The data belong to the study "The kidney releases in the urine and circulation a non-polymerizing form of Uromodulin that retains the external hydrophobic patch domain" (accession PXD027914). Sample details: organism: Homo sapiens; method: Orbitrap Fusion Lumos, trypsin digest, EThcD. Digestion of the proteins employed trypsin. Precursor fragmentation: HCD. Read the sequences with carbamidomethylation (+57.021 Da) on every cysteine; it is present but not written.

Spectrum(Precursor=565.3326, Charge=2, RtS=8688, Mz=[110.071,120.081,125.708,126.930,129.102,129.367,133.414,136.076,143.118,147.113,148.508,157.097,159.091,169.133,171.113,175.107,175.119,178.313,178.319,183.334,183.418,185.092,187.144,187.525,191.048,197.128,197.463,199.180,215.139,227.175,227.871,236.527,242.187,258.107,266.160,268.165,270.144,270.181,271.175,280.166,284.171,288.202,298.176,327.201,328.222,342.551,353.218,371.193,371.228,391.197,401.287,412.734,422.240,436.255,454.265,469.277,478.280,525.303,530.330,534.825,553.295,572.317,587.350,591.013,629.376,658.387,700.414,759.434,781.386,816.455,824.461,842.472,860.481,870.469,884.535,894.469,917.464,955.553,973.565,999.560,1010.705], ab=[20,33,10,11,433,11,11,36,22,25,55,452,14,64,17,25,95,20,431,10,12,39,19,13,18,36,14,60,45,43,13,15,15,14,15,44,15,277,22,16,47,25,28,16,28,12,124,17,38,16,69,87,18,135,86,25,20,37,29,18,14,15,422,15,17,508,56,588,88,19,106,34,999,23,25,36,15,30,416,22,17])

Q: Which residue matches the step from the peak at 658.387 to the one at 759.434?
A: A gap of 101.047 fits threonine (T), residue mass 101.048.

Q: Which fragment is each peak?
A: 175.119 y(1) | 288.202 y(2) | 401.287 y(3) | 530.330 y(4) | 587.350 y(5) | 658.387 y(6) | 759.434 y(7) | 860.481 y(8) | 973.565 y(9) | 157.097 b(1) | 270.181 b(2) | 371.228 b(3) | 955.553 b(9) | 271.175 y(2)-NH3 | 478.280 y(9)-H2O++ | 353.218 b(3)-H2O | 454.265 b(4)-H2O | 525.303 b(5)-H2O | 129.102 a(1) | 242.187 a(2) | 187.144 int(IT-CO) | 197.128 int(IT-H2O) | 199.180 int(IL-CO) | 215.139 int(IT) | 227.175 int(IL) | 258.107 int(AGE) | 371.193 int(AGEI)

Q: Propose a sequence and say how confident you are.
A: (+43.01)-IITTAGEILR
ID confidence: fairly high

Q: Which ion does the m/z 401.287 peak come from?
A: The m/z 401.287 peak is y(3), meaning the last 3 residues (ILR), charge 1+.

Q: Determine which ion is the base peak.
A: What appears at m/z 860.481 is y(8), namely the last 8 residues (TTAGEILR), charge 1+.

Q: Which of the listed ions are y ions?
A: y1, y2, y3, y4, y5, y6, y7, y8 and y9.